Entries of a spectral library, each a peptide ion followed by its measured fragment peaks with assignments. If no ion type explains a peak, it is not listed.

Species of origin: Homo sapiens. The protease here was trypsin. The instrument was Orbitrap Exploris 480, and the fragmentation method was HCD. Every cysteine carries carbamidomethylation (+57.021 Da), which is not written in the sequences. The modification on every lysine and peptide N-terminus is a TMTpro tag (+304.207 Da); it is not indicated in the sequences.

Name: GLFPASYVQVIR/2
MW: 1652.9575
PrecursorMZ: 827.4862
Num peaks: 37
112.087 9 imm. R-NH3
120.081 28 imm. F
136.076 59 imm. Y
158.092 14 y1-NH3
175.119 100 y1
238.119 21 internal PAS-H2O
256.129 19 internal PAS
271.177 15 y2-NH3
288.203 15 y2
305.215 25 tag ion
362.236 65 b1
387.271 9 y3
391.198 17 internal YVQ
419.193 18 internal PASY
447.325 37 a2
475.320 76 b2
490.266 12 internal YVQV
515.330 12 y4
518.261 19 internal PASYV
594.394 27 a3
614.398 18 y5
622.388 93 b3
646.320 23 internal PASYVQ
777.461 11 y6
790.479 15 b5
859.502 26 b6-H2O
864.495 14 y7
877.511 28 b6
935.530 10 y8
1015.559 11 y9-NH3
1022.564 8 b7-H2O
1032.584 100 y9
1040.574 18 b7
1139.644 10 b8
1179.652 35 y10
1267.703 7 b9
1292.737 14 y11
Conf.: 99%

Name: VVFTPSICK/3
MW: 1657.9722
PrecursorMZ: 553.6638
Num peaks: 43
120.081 50 imm. F
157.097 19 internal PS-CO
167.081 23 internal PS-H2O
171.112 1 internal TP-CO
173.128 9 internal SI-CO
181.097 2 internal TP-H2O
183.113 2 internal SI-H2O
185.092 24 internal PS
199.108 3 internal TP
201.123 2 internal SI
221.128 2 internal FT-CO
226.163 3 y1++
231.113 3 internal FT-H2O
249.123 3 internal FT
268.129 5 internal TPS-H2O
274.122 1 internal IC
286.139 2 internal TPS
297.665 3 y2-NH3++
305.214 23 tag ion
306.179 13 y2++
362.720 2 y3++
376.288 25 a1
404.283 83 b1
451.320 50 y1
454.763 4 y5++
458.206 1 internal PSIC
475.356 6 a2
503.351 100 b2
593.338 1 y2-H2O
594.321 2 y2-NH3
611.350 89 y2
622.424 13 a3
650.419 70 b3
723.472 6 a4
724.434 15 y3
733.457 15 b4-H2O
751.467 38 b4
793.454 2 y4-H2O
811.466 16 y4
907.561 2 a6
908.516 5 y5
917.541 10 b6-H2O
935.551 4 b6
Conf.: 99%

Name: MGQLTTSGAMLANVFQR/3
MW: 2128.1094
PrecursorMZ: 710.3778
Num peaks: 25
112.087 11 imm. R-NH3
120.081 70 imm. F
158.092 11 y1-NH3
175.119 74 y1
216.098 10 internal SGA
286.152 11 y2-NH3
305.214 31 tag ion
433.220 6 y3-NH3
436.255 20 b1
450.247 14 y3
493.277 16 b2
549.316 6 y4
593.339 9 a3
621.335 100 b3
663.357 22 y5
734.400 36 y6
817.457 9 b5-H2O
835.467 18 b5
847.477 36 y7
978.521 23 y8
1049.555 9 y9
1106.577 16 y10
1151.608 9 b9
1193.611 17 y11
1294.657 8 y12
Conf.: 99%